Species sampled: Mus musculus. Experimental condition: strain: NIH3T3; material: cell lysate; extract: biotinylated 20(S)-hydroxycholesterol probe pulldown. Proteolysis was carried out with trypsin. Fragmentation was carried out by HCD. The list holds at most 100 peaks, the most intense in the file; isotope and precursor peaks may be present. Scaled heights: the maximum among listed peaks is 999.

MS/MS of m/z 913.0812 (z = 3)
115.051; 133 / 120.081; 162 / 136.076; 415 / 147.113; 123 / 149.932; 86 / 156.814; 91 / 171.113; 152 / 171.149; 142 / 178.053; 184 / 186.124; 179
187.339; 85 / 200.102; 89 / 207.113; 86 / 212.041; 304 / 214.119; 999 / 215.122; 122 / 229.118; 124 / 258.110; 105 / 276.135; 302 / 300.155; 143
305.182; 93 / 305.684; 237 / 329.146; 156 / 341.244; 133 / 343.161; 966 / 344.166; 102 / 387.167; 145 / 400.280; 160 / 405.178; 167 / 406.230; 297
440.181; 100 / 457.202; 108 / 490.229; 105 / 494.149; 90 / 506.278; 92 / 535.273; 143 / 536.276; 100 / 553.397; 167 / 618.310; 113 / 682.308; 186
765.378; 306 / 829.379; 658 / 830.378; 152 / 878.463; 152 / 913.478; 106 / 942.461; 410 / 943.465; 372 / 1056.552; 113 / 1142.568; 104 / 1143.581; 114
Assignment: (+43.01)-AVEFQEAQAYADDNSLLFM(+15.99)ETSAK
Certainty: 85%
Elemental formula: C118H177N29O44S; Calculated monoisotopic mass: 2736.2225 Da; Precursor mass error: -0.3 ppm; Matched intensity: 76%; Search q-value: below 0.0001; Species: Mus musculus; Measured neutral mass: 2736.222 Da; Order taken from the database: Q5-N14, S15-L16, S22-A23
Fragment annotation:
115.051 b1
120.081 imm(F)
136.076 imm(Y)
147.113 y1
186.124 a2
200.102 int. AQ
214.119 b2
215.122 b2 M+1
229.118 int. VE
258.110 int. QE
276.135 int. FQ
305.182 y3
329.146 int. QEA
343.161 b3
344.166 b3 M+1
387.167 int. EFQ-H2O
405.178 int. EFQ
406.230 y4
457.202 int. QEAQ
490.229 b4
535.273 y5
536.276 y5 M+1
618.310 y6-CH4SO
682.308 y6
765.378 y7-CH4SO
829.379 y7
830.378 y7 M+1
878.463 y8-CH4SO
942.461 y8
943.465 y8 M+1
1142.568 y10
1143.581 y10 M+1